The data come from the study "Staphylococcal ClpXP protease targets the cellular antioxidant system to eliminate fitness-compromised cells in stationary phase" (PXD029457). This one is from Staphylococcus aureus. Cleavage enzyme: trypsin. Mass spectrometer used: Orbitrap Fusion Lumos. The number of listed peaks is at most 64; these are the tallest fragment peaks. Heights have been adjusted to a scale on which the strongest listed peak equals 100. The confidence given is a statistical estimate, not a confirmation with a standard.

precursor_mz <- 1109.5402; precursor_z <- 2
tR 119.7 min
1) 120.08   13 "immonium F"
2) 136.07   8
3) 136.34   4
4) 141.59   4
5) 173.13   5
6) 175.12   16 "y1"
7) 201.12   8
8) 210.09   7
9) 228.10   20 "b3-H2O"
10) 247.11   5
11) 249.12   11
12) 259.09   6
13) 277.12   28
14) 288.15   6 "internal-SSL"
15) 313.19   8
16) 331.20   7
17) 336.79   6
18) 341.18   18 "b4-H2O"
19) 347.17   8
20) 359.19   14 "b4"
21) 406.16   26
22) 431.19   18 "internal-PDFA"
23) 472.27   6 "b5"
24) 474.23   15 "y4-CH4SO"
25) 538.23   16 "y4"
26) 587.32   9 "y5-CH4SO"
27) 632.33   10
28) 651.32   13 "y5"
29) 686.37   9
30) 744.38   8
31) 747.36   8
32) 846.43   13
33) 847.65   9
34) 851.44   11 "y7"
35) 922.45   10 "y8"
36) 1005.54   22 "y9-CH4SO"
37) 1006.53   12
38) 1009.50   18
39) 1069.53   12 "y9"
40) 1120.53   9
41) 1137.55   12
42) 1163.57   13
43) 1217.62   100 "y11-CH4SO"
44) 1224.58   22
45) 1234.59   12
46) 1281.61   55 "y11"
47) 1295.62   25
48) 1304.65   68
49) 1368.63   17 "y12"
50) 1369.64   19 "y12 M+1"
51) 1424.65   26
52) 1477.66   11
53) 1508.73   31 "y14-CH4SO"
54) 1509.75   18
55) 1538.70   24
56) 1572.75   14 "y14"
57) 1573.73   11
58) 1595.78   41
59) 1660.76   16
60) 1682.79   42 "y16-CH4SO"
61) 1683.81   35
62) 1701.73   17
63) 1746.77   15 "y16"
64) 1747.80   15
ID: ASSLLSSGFSPDFATVITM(ox)DR
Reliability: 0.99
Next best: none close
Calculated mass: 2217.0623 Da | Mass error: +1.6 ppm | Explained intensity: 46% | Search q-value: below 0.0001 | Neutral mass: 2217.066 Da